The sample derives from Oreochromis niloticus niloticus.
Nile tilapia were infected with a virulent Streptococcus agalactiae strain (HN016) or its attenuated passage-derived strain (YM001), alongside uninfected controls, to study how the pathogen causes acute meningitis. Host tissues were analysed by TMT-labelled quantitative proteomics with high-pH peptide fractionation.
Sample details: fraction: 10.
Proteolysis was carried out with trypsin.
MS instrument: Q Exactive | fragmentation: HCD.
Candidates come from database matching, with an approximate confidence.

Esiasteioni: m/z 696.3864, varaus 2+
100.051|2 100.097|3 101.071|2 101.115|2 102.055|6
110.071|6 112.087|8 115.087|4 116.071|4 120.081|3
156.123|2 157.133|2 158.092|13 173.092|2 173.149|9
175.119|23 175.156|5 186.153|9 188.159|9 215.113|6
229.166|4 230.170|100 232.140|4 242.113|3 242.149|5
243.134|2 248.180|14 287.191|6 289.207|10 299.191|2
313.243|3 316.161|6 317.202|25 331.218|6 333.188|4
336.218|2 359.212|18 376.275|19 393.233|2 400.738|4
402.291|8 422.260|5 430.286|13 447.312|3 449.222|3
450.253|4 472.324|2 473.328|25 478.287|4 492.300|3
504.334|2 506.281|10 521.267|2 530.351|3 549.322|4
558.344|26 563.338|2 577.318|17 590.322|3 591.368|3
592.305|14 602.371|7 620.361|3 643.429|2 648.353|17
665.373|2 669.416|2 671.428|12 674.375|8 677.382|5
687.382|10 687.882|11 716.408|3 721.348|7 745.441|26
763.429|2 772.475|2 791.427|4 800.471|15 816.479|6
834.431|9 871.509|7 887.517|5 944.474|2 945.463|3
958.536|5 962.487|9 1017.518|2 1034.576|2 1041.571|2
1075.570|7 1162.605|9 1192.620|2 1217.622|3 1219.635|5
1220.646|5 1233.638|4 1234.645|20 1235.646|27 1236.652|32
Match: [TMT6plex]-SIQIEASTTGR
Certainty: 99%
Molecular formula: C55[13C]4H103N16[15N]O21
Monoisotopic mass: 1390.7619 Da
Intensity explained: 46%
Order not shown by the fragments: none
Fragment ions: 101.071 is immonium Q; 102.055 is immonium E; 112.087 is immonium R-NH3; 158.092 is y1-NH3; 175.119 is y1; 215.113 is y2-NH3; 230.170 is tag ion; 232.140 is y2; 289.207 is a1; 316.161 is y3-NH3; 317.202 is b1; 333.188 is y3; 402.291 is a2; 430.286 is b2; 521.267 is y5; 530.351 is a3; 558.344 is b3; 592.305 is y6; 643.429 is a4; 671.428 is b4; 687.382 is precursor-H2O 2+; 687.882 is precursor-H2O 2+ isotope; 721.348 is y7; 772.475 is a5; 800.471 is b5; 834.431 is y8; 871.509 is b6; 944.474 is y9-H2O; 945.463 is y9-NH3; 958.536 is b7; 962.487 is y9; 1041.571 is b8-H2O; 1075.570 is y10